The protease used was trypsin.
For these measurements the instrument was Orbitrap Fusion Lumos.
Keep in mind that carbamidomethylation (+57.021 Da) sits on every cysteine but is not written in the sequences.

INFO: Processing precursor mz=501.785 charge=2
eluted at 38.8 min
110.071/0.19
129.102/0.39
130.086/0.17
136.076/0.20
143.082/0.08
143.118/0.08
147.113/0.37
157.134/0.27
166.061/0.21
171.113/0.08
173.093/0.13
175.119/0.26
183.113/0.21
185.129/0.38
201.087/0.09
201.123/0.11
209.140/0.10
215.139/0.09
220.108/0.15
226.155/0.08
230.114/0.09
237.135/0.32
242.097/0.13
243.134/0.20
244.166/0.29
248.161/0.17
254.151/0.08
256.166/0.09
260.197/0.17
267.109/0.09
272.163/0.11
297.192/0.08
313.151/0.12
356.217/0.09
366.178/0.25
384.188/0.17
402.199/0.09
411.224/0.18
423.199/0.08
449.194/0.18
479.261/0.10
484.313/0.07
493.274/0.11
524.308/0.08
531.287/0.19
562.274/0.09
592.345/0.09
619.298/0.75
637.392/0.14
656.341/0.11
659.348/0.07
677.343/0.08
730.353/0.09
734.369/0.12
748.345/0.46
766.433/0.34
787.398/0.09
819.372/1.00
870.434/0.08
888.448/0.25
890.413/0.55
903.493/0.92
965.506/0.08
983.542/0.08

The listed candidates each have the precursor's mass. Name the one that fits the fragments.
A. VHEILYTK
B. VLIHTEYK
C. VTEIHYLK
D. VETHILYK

A

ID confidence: 99%
Explained peaks: {"imm. H": 110.071, "y1-18": 129.102, "y1-17": 130.086, "imm. Y": 136.076, "y1": 147.113, "a2": 209.140, "b2": 237.135, "y2": 248.161, "internal EIL": 356.217, "b3": 366.178, "y3": 411.224, "b4": 479.261, "precursor-17(2+)": 493.274, "y4": 524.308, "b5": 592.345, "y5": 637.392, "y6": 766.433, "y7": 903.493}
Probably mixed in: LAAEGINCR/2 at m/z 502.25, with y1 175.119, b2 185.129, b3 256.166, y3 449.194, y4 562.274, y5 619.298, y6 748.345, y7 819.372, y8 890.413